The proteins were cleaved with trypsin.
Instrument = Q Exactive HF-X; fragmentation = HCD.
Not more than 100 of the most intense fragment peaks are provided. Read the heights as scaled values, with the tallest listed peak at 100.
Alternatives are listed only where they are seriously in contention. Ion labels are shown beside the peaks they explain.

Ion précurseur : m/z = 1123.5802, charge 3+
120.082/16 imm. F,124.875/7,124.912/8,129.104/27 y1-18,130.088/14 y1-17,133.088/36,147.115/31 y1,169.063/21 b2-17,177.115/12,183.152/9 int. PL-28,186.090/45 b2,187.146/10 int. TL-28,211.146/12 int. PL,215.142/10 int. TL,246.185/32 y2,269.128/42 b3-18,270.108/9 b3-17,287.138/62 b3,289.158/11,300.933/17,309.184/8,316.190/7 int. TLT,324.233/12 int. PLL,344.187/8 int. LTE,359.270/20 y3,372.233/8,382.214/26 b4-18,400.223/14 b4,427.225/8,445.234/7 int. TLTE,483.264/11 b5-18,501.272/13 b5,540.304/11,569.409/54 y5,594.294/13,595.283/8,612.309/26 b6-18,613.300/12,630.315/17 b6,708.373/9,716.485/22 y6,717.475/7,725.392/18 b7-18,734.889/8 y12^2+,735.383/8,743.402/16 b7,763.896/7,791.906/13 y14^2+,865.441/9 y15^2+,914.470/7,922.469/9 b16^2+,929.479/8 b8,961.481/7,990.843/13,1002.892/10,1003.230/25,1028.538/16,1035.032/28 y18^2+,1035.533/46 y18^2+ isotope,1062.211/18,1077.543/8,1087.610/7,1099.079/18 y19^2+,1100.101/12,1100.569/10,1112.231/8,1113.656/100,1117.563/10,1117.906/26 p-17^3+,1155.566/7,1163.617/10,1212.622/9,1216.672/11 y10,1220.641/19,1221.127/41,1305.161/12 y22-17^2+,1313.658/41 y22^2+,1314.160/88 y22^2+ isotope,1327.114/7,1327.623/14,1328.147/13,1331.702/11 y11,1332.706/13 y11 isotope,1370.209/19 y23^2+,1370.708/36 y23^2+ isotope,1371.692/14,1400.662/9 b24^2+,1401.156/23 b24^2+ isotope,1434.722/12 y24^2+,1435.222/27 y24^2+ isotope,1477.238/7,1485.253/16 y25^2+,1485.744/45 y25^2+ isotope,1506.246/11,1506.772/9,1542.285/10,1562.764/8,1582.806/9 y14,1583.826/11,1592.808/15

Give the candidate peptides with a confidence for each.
{"GQTLTEIWNEKPELFGGHDENQEFPLLVK": "high"}